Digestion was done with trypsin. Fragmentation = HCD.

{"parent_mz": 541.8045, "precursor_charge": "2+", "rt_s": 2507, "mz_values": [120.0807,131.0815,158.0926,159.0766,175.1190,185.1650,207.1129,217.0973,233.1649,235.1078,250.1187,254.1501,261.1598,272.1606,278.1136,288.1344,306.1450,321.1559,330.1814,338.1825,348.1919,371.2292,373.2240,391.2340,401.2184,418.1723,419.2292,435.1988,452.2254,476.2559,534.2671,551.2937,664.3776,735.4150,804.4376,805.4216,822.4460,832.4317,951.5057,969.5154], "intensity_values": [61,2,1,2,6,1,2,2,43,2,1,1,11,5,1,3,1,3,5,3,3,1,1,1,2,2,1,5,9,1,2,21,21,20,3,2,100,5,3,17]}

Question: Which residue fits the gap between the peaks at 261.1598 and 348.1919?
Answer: A residue mass of 87.0320, that of serine (S), matches the observed gap of 87.0321.

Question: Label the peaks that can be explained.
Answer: y7 at 822.4460, imm. F at 120.0807, a2 at 233.1649, y5 at 664.3776, y4 at 551.2937, y6 at 735.4150, y8 at 969.5154, b2 at 261.1598, y3 at 452.2254, y1 at 175.1190, y3-NH3 at 435.1988, internal SAL at 272.1606, b3-H2O at 330.1814, y8-H2O at 951.5057, b3 at 348.1919, internal FSA-H2O at 288.1344, y2-NH3 at 321.1559, y7-H2O at 804.4376, y2 at 338.1825, internal SA-CO at 131.0815, internal FS at 235.1078, b4-H2O at 401.2184, internal FS-CO at 207.1129, internal SA at 159.0766, y7-NH3 at 805.4216, internal FS-H2O at 217.0973, y4-NH3 at 534.2671, internal NY-CO at 250.1187, internal SALV at 371.2292, internal SAL-H2O at 254.1501, y1-NH3 at 158.0926, internal NY at 278.1136, b4 at 419.2292, internal FSA at 306.1450, y8-H2O++ at 476.2559, a4 at 391.2340

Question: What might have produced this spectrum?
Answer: LFSALVNYR (confident, 99%)

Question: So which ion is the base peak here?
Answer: m/z 822.4460 = y7; the last 7 residues (SALVNYR), charge 1+.

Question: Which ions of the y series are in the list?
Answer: y1, y2, y3, y4, y5, y6, y7 and y8.